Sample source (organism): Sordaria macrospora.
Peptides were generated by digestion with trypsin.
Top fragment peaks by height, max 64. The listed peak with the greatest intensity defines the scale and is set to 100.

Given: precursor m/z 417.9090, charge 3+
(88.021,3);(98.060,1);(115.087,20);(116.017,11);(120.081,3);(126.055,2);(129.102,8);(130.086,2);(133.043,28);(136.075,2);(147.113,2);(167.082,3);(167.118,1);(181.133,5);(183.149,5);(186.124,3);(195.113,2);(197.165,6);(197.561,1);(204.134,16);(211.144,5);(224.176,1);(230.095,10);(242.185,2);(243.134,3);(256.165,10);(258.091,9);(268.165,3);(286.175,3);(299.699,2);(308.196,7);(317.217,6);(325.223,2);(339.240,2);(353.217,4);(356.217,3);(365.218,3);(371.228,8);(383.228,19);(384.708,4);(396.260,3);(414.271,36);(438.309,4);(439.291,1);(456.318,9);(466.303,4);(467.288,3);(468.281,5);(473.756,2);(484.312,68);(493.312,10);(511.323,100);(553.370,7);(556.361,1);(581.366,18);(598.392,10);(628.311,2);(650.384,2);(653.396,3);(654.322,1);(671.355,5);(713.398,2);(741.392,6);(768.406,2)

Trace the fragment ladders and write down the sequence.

Precursor neutral mass is 1250.705 Da (m/z 417.9090, charge state 3+).

y ions read from the C-terminal end; the starting point is water plus a proton (19.018):
y1 147.113: +128.095 = K
y2 204.134: +57.021 = G
y3 317.217: +113.083 = L/I
y4 414.271: +97.054 = P
y5 511.323: +97.052 = P
y6 671.355: +160.032 = C(+57.02)
y7 768.406: +97.051 = P
Last y -> MH+ (whole peptide): 483.31 = unidentified residues

Stepping through the b ions from the N-terminus, beginning from a proton (1.007):
b2 242.185: +241.178 = possibly K + L/I
b3 371.228: +129.043 = E
b4 484.312: +113.084 = L/I
b5 581.366: +97.054 = P
b6 741.392: +160.026 = C(+57.02)

Result: [241.178]ELPC(cam)PPLGK, incomplete where a mass is shown. Leu and Ile weigh the same, so both are written L.

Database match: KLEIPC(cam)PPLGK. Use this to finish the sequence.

- KL: calculated 241.179, observed 241.178
Total: 1250.706 Da calculated, 1250.705 Da from the precursor.

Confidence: 99%
Peak identities: [(129.102, "y1-H2O"), (130.086, "y1-NH3"), (133.043, "immonium C(cam)"), (147.113, "y1"), (167.118, "PP-CO internal"), (183.149, "IP-CO internal"), (186.124, "y2-H2O"), (195.113, "PP internal"), (204.134, "y2"), (211.144, "IP internal"), (224.176, "b2-H2O"), (230.095, "PC(cam)-CO internal"), (242.185, "b2"), (243.134, "LE internal"), (256.165, "y5++"), (258.091, "PC(cam) internal"), (268.165, "PLG internal"), (308.196, "PPL internal"), (317.217, "y3"), (353.217, "b3-H2O"), (356.217, "LEI internal"), (365.218, "PPLG internal"), (371.228, "b3"), (384.708, "y7++"), (396.260, "y4-H2O"), (414.271, "y4"), (456.318, "a4"), (466.303, "b4-H2O"), (467.288, "b4-NH3"), (484.312, "b4"), (511.323, "y5"), (553.370, "a5"), (581.366, "b5"), (654.322, "y6-NH3"), (671.355, "y6"), (713.398, "a6"), (741.392, "b6"), (768.406, "y7")]